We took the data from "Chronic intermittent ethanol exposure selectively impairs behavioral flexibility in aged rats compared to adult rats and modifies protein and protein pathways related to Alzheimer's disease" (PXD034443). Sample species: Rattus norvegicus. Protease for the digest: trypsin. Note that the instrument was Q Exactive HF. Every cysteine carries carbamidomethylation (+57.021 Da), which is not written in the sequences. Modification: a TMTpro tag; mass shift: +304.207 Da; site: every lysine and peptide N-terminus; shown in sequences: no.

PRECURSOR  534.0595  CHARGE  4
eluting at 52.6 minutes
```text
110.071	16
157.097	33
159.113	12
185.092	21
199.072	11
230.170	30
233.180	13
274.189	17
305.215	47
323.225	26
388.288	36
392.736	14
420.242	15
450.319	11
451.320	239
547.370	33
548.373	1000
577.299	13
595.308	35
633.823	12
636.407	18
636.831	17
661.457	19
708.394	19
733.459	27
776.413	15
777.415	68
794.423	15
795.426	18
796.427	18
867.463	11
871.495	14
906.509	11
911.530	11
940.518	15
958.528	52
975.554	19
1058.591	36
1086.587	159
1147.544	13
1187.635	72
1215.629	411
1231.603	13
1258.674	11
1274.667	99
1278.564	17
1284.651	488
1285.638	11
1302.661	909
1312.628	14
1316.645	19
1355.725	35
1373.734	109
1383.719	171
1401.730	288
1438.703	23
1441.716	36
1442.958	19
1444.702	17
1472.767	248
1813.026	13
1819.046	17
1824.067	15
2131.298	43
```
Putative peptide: PRPESSQESVALPK (98%)
Mods: only the fixed ones | Elemental formula: C81[13C]14H159N21[15N]4O29 | Monoisotopic mass: 2132.2087 Da | Precursor error: +0.1 ppm | Explained intensity: 83% | Protein match: Protein bassoon (Bsn, O88778) | Protein's organism: Rattus norvegicus
What each peak is: 548.373 is y2; 1302.661 is b9; 1284.651 is b9-H2O; 1215.629 is b8; 1401.730 is b10; 1472.767 is b11; 451.320 is y1; 1383.719 is b10-H2O; 1086.587 is b7; 1373.734 is a10; 1274.667 is a9; 1187.635 is a8; 958.528 is b6; 305.215 is tag ion; 1058.591 is a7; 661.457 is y3; 940.518 is b6-H2O; 871.495 is b5; 392.736 is b4^2+; 1285.638 is b9-NH3